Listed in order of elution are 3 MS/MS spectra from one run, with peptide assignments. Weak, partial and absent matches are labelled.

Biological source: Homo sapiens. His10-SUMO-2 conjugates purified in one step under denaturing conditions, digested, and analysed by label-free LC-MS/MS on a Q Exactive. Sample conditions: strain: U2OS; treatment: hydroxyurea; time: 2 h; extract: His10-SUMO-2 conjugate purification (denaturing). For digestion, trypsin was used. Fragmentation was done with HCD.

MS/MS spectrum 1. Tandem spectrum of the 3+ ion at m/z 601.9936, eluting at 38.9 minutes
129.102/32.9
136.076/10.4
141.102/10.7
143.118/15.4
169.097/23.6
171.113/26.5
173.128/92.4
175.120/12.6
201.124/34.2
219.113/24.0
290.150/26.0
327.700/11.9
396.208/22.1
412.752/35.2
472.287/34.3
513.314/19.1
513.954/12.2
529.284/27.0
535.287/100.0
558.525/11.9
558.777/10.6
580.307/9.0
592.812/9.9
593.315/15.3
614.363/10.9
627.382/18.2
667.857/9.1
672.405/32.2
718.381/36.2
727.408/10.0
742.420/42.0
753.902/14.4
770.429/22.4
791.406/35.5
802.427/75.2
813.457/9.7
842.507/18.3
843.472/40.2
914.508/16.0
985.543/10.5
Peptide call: TVPATSQLSKPGTTM[Oxidation]LR (fairly high)
Peak assignments: 535.287: y15³⁺ | 173.128: a2 | 802.427: y15²⁺ | 718.381: y13²⁺ | 791.406: y7 | 472.287: y4-CH4SO | 201.124: b2 | 770.429: y15-CH4SO²⁺ | 396.208: y7²⁺ | 753.902: y14²⁺ | 175.120: y1 | 727.408: y7-CH4SO | 667.857: y12²⁺

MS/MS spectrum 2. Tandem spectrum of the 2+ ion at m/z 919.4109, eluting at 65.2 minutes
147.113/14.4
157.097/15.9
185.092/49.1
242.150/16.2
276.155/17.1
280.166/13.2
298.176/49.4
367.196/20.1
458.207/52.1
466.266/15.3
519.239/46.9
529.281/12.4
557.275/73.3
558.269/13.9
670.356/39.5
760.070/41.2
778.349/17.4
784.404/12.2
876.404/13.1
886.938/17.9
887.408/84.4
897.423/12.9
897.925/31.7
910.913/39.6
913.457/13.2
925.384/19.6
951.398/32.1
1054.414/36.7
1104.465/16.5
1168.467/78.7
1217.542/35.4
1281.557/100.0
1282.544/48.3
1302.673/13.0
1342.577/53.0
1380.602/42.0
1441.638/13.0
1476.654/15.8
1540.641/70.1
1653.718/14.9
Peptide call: SPIC[Carbamidomethyl]VLNEM[Oxidation]MQNEEK (medium) or SPIC[Carbamidomethyl]VLNEMM[Oxidation]QNEEK (very low)
Positional isomers that this scan does not fully resolve.
Peak assignments, assuming the first: 1281.557: y10 | 887.408: prec-CH4SO²⁺ | 1168.467: y9 | 557.275: b5 | 1540.641: y12 | 458.207: b4 | 298.176: b3 | 185.092: b2 | 519.239: y4 | 1380.602: y11 | 910.913: prec-NH3²⁺ | 670.356: b6 | 1054.414: y8 | 1217.542: y10-CH4SO | 925.384: y7 | 778.349: y6 | 276.155: y2 | 1104.465: y9-CH4SO | 157.097: a2 | 1476.654: y12-CH4SO | 1653.718: y13 | 147.113: y1 | 280.166: b3-H2O | 913.457: b8 | 529.281: a5 | 784.404: b7

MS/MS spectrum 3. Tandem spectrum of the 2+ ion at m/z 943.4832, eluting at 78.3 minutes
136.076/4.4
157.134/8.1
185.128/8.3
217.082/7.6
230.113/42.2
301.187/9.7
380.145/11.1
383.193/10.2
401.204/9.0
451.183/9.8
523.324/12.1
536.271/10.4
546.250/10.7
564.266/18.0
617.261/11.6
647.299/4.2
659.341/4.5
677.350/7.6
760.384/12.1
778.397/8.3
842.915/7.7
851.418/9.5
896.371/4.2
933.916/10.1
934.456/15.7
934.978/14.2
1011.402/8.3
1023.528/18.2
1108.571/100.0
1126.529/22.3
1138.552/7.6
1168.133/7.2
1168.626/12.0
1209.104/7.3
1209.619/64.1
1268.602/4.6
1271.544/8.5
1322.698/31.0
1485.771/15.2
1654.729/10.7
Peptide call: LASEYLTPEEMVTFKK (fairly high)
Peak assignments: 1108.571: y9 | 1209.619: y10 | 1322.698: y11 | 564.266: b5 | 1485.771: y12 | 934.978: prec-NH3²⁺ | 523.324: y4 | 760.384: b7-H2O | 380.145: internal-SEY | 546.250: b5-H2O | 536.271: a5 | 383.193: b4-H2O | 451.183: internal-ASEY | 851.418: y14²⁺ | 401.204: b4 | 778.397: b7 | 185.128: b2 | 157.134: a2 | 842.915: y14-NH3²⁺ | 677.350: b6 | 217.082: internal-SE | 659.341: b6-H2O | 136.076: immonium Y